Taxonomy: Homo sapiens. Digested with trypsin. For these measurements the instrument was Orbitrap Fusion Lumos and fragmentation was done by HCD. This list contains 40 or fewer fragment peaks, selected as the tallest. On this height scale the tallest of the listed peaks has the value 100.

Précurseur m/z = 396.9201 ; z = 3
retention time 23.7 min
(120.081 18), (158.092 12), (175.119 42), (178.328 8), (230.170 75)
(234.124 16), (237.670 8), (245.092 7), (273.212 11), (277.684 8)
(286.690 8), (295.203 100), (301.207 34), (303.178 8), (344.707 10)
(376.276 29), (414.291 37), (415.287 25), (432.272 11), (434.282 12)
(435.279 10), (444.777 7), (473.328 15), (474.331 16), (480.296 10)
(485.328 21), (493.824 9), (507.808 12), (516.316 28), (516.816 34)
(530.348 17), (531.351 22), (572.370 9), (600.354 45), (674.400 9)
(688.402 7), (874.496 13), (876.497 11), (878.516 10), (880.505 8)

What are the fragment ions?
m/z 175.12: y1 +R
m/z 295.20: y3²⁺ +GK(tmt)
m/z 444.78: y6²⁺ +LAD
m/z 301.21: b1 +(tmt)-A
m/z 414.29: b2 +L
m/z 485.33: b3 +A
m/z 600.35: b4 +D
m/z 158.09: y1-NH3
m/z 572.37: y3-NH3
m/z 286.69: y3-NH3²⁺
m/z 273.21: a1
m/z 415.29: internal GK(tmt)
m/z 230.17: tag ion

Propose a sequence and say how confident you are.
(tmt)-ALADGK(tmt)R (prob. 95%)

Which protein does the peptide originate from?
Ubiquitin-like protein 4A (UBL4A, P11441), residues 49 to 55.